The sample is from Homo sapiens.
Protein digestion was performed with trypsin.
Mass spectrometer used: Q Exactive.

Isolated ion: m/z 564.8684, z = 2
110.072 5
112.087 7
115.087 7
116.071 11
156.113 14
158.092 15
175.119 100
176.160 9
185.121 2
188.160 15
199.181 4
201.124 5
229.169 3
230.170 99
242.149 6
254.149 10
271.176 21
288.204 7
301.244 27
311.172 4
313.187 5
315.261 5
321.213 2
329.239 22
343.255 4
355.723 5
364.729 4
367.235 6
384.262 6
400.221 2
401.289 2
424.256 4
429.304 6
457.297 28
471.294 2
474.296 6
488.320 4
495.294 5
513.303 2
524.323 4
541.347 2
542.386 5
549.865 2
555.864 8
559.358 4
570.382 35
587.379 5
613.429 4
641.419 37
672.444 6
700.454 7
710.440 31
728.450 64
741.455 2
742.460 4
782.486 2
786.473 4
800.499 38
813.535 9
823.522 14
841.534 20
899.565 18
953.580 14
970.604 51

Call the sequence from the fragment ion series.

In neutral form, the 2+ precursor at m/z 564.8684 has a mass of 1127.722 Da.

y ions read from the C-terminal end; the starting point is water plus a proton (19.018):
y1 175.119: +156.101 = R
y2 288.204: +113.085 = L/I
y3 401.289: +113.085 = L/I
y4 488.320: +87.031 = S
y5 559.358: +71.038 = A
y6 672.444: +113.086 = L/I
y? 800.499: +128.055 = a gap, perhaps Q, or A + G
Step from the last y ion to MH+: 328.23 = V with the terminal +229.16

Starting from a proton (1.007), the b series reads from the N-terminus:
b1 329.239: +328.232 = V with the terminal +229.16
b? 457.297: +128.058 = a gap, perhaps Q, or A + G
b? 570.382: +113.085 = L/I
b? 641.419: +71.037 = A
b? 728.450: +87.031 = S
b? 841.534: +113.084 = L/I
(MH+ - H2O) less the final b ion: 269.18 = a gap, perhaps L/I + R

These singly charged ions give only part of the sequence: [TMT6plex]-V[128.058 Da]LASLLR. Any L could be I.

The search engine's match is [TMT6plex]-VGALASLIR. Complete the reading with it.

128.058: GA, 128.059 by calculation
Calculated mass 1127.723 Da; observed 1127.722 Da.

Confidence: 99%
What each peak is: 112.087 [imm R-NH3]; 158.092 [y1-NH3]; 175.119 [y1]; 201.124 [SL internal]; 230.170 [whole tag]; 242.149 [GAL internal]; 271.176 [y2-NH3]; 288.204 [y2]; 301.244 [a1]; 313.187 [GALA internal]; 329.239 [b1]; 384.262 [y3-NH3]; 401.289 [y3]; 429.304 [a3]; 457.297 [b3]; 471.294 [y4-NH3]; 488.320 [y4]; 541.347 [y5-H2O]; 542.386 [a4]; 555.864 [parent-H2O++]; 559.358 [y5]; 570.382 [b4]; 641.419 [b5]; 672.444 [y6]; 700.454 [a6]; 710.440 [b6-H2O]; 728.450 [b6]; 782.486 [y8-H2O]; 800.499 [y8]; 813.535 [a7]; 823.522 [b7-H2O]; 841.534 [b7]